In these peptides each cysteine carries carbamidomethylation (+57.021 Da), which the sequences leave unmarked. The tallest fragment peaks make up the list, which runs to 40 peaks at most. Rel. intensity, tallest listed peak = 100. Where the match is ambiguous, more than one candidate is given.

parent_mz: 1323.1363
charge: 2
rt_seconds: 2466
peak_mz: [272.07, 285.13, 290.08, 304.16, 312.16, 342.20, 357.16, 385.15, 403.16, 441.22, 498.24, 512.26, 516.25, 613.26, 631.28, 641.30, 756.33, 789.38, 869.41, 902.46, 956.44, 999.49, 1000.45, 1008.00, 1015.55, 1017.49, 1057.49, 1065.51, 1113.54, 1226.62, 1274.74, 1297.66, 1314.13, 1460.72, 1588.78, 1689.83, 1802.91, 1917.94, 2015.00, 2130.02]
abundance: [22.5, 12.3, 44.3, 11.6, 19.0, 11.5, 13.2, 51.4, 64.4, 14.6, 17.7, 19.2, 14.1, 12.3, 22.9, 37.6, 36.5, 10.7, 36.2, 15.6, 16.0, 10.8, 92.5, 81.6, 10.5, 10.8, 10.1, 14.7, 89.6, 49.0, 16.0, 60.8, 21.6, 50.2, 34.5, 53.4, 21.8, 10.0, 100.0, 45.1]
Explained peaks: 304.16 y2 +ER | 441.22 y3 +H | 512.26 y4 +A | 641.30 y5 +E | 756.33 y6 +D | 869.41 y7 +L | 1000.45 y8 +M | 1113.54 y9 +I | 1226.62 y10 +I | 1297.66 y11 +A | 1460.72 y12 +Y | 1588.78 y13 +Q | 1689.83 y14 +T | 1802.91 y15 +L | 1917.94 y16 +D | 2015.00 y17 +P | 1008.00 y17++ | 2130.02 y18 +D | 1065.51 y18++ | 290.08 b2 +EC | 403.16 b3 +L | 516.25 b4 +I | 631.28 b5 +D | 956.44 b8 +PDL | 1057.49 b9 +T | 999.49 y17-NH3++ | 272.07 b2-H2O | 385.15 b3-H2O | 498.24 b4-H2O | 613.26 b5-H2O | 1314.13 p-H2O++ | 342.20 int. LID
Call: ECLIDPDLTQYAIIMLDEAHER (0.99)
PTMs: only the fixed ones; Molecular formula: C114H181N29O39S2; Mass error: +2.6 ppm; Explained intensity: 92%; Source protein: ATP-dependent RNA helicase DHX8 (DHX8, Q14562); Position in protein: 669-690; Stretches of unproven order: E1-C2, E21-R22

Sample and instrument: The specimen is from Homo sapiens. Conditions of this sample: strain: HEK293T; material: cells; treatment: MAGED2 R446C bait; genotype: MAGED2 R446C. Digested with trypsin. Frag. method: HCD.